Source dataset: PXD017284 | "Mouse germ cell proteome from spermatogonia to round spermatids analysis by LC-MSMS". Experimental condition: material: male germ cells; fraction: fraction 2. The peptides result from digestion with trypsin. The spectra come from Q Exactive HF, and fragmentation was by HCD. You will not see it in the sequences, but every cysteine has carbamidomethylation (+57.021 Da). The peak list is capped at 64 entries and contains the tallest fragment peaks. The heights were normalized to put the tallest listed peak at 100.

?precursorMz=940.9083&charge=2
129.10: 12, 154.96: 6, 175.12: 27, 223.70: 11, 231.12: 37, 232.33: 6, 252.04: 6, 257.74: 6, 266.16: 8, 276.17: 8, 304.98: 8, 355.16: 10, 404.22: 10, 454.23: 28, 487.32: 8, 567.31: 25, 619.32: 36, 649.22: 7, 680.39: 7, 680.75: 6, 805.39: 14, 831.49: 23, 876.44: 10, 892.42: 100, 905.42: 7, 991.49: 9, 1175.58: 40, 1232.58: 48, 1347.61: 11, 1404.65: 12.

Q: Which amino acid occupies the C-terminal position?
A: Arginine, R.

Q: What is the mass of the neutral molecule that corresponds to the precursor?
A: Mass (neutral) 1879.802 Da, computed as (m/z − 1.00728) × 2.

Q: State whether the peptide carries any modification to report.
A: The answer is no.

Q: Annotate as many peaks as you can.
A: y1 (175.12), y2 (276.17), y3 (404.22), y5 (619.32), y6 (805.39), y7 (892.42), y8 (991.49), y10 (1175.58), y11 (1232.58), y12 (1347.61), y13 (1404.65), b8 (649.22)

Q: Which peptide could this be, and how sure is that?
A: MGSGGSGDGPSVSWSQQTR
How sure: near certain, 99%

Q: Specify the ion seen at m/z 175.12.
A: m/z 175.12 is assigned as y1, that is, the last residue (R), charge 1+.